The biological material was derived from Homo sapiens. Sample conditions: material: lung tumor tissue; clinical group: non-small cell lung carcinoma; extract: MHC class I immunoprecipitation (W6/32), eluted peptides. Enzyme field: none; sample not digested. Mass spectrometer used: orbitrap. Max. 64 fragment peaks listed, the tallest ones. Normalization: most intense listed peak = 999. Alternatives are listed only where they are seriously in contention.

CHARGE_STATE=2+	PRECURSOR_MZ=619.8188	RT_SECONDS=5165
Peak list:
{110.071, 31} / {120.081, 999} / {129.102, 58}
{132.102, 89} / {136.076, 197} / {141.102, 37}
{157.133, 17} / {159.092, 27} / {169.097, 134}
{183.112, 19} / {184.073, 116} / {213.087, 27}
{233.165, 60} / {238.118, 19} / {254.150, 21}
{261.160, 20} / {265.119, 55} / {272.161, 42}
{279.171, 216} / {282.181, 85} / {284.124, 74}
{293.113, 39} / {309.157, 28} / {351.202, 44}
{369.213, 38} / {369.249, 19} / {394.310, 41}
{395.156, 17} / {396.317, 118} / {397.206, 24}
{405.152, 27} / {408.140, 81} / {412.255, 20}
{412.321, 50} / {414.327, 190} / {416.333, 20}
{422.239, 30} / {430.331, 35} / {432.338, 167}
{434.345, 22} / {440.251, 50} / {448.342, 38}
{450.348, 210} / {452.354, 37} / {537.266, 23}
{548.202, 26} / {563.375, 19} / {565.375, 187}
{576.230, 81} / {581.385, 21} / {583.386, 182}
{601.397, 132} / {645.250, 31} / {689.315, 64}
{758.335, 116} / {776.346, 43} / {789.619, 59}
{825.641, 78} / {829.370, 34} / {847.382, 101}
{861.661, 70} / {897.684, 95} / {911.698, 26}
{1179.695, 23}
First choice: YEDPALSAIFL
Match confidence: near certain, 99%
Modified residues: none; Elemental formula: C59H87N11O18; Theoretical neutral mass: 1237.6231 Da; Share of listed intensity explained: 52%; Bonds covered: 8 of 10; Organism: Homo sapiens; Observed mass: 1237.623 Da; Order taken from the database: Y1-E2, P4-A5
Fragment assignments: immonium F = 120.08; y(1)+ = 132.10; immonium Y = 136.08; internal-PA-CO = 141.10; internal-PA = 169.10; internal-DP = 213.09; internal-ALS-H2O = 254.15; y(2)-H2O+ = 261.16; a(2)+ = 265.12; internal-ALS = 272.16; y(2)+ = 279.17; internal-PAL = 282.18; internal-DPA = 284.12; b(2)+ = 293.11; internal-PALS = 369.21; internal-DPAL = 397.21; b(3)+ = 408.14; internal-PALSA = 440.25; b(5)+ = 576.23; b(6)+ = 689.32; b(7)-H2O+ = 758.34; b(7)+ = 776.35; b(8)-H2O+ = 829.37; b(8)+ = 847.38